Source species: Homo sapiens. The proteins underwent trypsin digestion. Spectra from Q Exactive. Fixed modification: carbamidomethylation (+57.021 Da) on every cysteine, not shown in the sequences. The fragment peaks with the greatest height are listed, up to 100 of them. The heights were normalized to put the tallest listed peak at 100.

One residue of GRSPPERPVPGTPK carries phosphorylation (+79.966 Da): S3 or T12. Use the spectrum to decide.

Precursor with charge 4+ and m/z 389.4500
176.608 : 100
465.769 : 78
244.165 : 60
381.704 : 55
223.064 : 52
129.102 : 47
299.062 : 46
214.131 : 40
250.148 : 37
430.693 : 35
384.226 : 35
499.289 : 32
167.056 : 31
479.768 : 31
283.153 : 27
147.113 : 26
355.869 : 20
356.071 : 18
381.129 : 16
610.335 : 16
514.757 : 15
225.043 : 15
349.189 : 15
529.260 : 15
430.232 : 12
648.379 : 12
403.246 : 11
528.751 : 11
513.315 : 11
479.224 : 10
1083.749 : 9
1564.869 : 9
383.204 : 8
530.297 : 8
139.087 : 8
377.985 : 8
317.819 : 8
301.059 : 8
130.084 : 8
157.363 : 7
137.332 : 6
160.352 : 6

For y5 2+ at 250.148, b7 2+ at 430.693 and y5 at 499.289, S3 gives a match and placement on T12 gives none. GRS(ph)PPERPVPGTPK, modified at S3.

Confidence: 0.99
Annotation:
  129.10 y1-H2O
  130.08 y1-NH3
  147.11 y1
  214.13 b2
  244.17 y2
  250.15 y5 2+
  283.15 b3-H3PO4
  381.13 b3
  381.70 b7-H3PO4 2+
  383.20 internal PER
  384.23 y4-H2O
  430.23 b8-H3PO4 2+
  430.69 b7 2+
  479.22 b8 2+
  479.77 b9-H3PO4 2+
  499.29 y5
  528.75 b9 2+
  530.30 y10-H2O 2+